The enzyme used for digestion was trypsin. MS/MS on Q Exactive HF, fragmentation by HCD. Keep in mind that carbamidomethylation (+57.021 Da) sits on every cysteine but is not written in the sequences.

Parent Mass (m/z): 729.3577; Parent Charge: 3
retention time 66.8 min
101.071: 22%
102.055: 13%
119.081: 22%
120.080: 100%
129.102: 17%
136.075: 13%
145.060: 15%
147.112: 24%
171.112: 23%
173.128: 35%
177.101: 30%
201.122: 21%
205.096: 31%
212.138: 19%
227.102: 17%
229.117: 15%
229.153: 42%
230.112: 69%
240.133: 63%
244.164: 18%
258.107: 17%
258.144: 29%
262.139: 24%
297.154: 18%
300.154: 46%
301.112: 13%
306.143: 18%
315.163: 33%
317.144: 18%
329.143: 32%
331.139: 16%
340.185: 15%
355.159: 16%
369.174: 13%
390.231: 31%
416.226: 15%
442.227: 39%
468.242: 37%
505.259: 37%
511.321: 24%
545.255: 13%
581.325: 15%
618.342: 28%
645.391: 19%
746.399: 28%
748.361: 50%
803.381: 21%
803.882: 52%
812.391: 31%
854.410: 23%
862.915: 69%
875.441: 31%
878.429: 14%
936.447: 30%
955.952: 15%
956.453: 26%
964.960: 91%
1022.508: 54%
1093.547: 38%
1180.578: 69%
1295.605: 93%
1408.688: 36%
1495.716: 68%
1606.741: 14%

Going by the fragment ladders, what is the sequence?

The uncharged mass of the precursor at m/z 729.3577 (3+) is 2185.051 Da.

y ladder as read from the C-terminus, with water plus a proton (19.018) as the base:
y1 147.112: +128.094 = K
y2 262.139: +115.027 = D
y3 390.231: +128.092 = K
y4 505.259: +115.028 = D
y5 618.342: +113.083 = L/I
y6 746.399: +128.057 = Q
y7 875.441: +129.042 = E
y8 1022.508: +147.067 = F
y9 1093.547: +71.039 = A
y10 1180.578: +87.031 = S
y11 1295.605: +115.027 = D
y12 1408.688: +113.083 = L/I
y13 1495.716: +87.028 = S
Interval from the last y ion to the full peptide (MH+): 690.34 = a gap, not read here

b-ion ladder, read starting at the N-terminus, from a single proton (1.007):
b2 145.060: +144.053 = a gap that fits G + S (order open)
b3 258.144: +113.084 = L/I
b4 315.163: +57.019 = G

Given the precursor mass, the b ion at 315.163 and the y ion at 1495.716 break bonds that are 376.19 apart: a gap, not read here

Putting the steps together: <gap 144.053>LG<gap 376.19>SLDSAFEQLDKDK. This is not a full sequence. Any L could be I.

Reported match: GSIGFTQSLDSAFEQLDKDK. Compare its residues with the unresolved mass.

144.053 Da is GS, whose residues add up to 144.053.
376.19 Da is FTQ, whose residues add up to 376.175.
Total: 2185.054 Da calculated, 2185.051 Da from the precursor.

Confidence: very strong, 99%
Matched peaks:
ion	m/z
Q immonium	101.071
E immonium	102.055
F immonium	120.080
y1-H2O	129.102
b2	145.060
y1	147.112
int IG	171.112
int SI-CO	173.128
int GF-CO	177.101
int SI	201.122
int GF	205.096
int LD	229.117
int TQ	230.112
b3-H2O	240.133
int EQ	258.107
b3	258.144
y2	262.139
b4-H2O	297.154
int GFT	306.143
b4	315.163
int TQS	317.144
y3	390.231
y4	505.259
y5	618.342
y6	746.399
y13^2	748.361
y14-H2O^2	803.381
y14-NH3^2	803.882
y14^2	812.391
y15-NH3^2	854.410
y15^2	862.915
y7	875.441
y16^2	936.447
y17-H2O^2	955.952
y17-NH3^2	956.453
y17^2	964.960
y8	1022.508
y9	1093.547
y10	1180.578
y11	1295.605
y12	1408.688
y13	1495.716
y14-NH3	1606.741